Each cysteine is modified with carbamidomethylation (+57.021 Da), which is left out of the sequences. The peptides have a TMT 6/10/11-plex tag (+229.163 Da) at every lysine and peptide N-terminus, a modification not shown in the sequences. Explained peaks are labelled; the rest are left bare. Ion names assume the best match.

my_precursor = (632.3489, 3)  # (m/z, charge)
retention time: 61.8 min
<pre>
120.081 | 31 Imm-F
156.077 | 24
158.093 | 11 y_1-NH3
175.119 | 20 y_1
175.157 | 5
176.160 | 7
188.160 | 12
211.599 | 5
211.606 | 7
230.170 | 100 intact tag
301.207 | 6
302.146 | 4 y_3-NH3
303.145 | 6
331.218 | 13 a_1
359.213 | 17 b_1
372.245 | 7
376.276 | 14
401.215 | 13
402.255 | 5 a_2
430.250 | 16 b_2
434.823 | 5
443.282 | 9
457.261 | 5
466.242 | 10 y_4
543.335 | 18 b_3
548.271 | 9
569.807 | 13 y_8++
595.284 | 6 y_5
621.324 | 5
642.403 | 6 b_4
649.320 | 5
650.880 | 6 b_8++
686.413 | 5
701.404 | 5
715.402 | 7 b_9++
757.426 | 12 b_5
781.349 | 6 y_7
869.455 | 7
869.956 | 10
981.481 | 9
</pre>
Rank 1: EALVDKGEEFSGR
Posterior probability: 99%
Modified residues: only the fixed ones
Formula: C77[13C]8H137N19[15N]2O27
Calculated mass: 1894.0202 Da
Precursor mass error: +2.5 ppm
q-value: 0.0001
Neutral mass: 1894.025 Da
Residues whose order the peaks leave open: G7-E8, F10-G12

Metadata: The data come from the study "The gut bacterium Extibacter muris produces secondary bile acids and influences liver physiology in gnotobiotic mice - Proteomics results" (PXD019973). The analysed material came from Mus musculus. The sample: material: liver. Enzyme: trypsin. Note that the instrument was Q Exactive HF.